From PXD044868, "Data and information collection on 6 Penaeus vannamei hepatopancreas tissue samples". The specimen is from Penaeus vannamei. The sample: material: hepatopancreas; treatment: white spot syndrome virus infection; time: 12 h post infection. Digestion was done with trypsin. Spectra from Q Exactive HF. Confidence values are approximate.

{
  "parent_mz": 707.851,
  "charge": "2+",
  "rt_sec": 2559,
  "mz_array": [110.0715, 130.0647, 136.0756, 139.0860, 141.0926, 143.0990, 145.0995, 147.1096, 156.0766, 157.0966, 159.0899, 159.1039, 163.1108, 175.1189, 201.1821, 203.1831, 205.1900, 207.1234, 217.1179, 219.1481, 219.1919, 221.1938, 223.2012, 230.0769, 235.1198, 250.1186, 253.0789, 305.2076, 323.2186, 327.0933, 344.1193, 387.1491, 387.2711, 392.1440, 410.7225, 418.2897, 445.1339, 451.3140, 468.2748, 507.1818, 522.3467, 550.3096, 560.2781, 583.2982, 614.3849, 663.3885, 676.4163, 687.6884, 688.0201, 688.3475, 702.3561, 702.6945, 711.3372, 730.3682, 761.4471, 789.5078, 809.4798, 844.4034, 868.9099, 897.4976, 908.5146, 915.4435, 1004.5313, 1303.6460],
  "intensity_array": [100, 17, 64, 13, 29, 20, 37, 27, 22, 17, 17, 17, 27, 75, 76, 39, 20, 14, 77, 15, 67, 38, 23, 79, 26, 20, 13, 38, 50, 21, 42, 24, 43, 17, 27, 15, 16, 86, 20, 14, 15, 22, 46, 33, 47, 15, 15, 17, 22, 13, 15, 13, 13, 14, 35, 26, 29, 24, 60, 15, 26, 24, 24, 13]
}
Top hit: DNNYFFYK[+304.2054] [99%]
Chemical formula: C61[13C]7H91N14[15N]O18 | Theoretical neutral mass: 1413.6872 Da | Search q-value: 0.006 | Protein: Glucosidase II subunit alpha (C7M84_001073, A0A3R7PRD0) | Location: 448-455 | Protein's organism: Penaeus vannamei | Order not fixed by the main ion series: D1-N2
Ion assignments:
  136.08 Imm-Y
  230.08 b2
  327.09 b3-NH3
  344.12 b3
  451.31 y1
  507.18 b4
  614.38 y2
  761.45 y3
  908.51 y4